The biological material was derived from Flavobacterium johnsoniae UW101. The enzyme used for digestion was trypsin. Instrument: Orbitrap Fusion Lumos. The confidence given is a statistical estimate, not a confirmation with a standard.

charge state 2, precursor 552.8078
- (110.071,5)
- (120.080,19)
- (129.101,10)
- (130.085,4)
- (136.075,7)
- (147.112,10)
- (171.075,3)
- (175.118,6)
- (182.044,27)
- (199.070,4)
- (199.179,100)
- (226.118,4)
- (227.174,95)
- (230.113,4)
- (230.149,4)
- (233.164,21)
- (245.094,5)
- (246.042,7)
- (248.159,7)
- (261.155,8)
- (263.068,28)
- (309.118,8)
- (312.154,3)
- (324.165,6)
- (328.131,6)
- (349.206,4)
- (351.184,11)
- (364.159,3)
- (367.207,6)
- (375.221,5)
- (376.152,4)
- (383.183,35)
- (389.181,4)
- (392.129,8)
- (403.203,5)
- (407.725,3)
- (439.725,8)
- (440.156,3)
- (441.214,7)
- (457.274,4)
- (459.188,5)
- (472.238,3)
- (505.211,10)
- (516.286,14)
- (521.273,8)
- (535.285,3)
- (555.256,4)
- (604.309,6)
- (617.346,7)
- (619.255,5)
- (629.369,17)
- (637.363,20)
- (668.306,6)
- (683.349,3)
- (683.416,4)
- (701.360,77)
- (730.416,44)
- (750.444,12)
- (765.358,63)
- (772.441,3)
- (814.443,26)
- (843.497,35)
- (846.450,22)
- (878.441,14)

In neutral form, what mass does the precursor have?
The m/z less the proton mass (1.00728), all multiplied by 2, is 1103.601 Da.

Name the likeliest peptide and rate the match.
LLLPM[+15.9949]M[+15.9949]INK, probability 0.99

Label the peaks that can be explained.
147.112 = y1, 261.155 = y2, 521.273 = y4, 668.306 = y5, 765.358 = y6, 383.183 = y6^2, 878.441 = y7, 439.725 = y7^2, 227.174 = b2, 129.101 = y1-18, 130.085 = y1-17, 457.274 = y4-64, 604.309 = y5-64, 701.360 = y6-64, 351.184 = y6-64^2, 814.443 = y7-64, 407.725 = y7-64^2, 199.179 = a2, 392.129 = int PM[+15.9949]M[+15.9949], 505.211 = int LPM[+15.9949]M[+15.9949], 619.255 = int PM[+15.9949]M[+15.9949]IN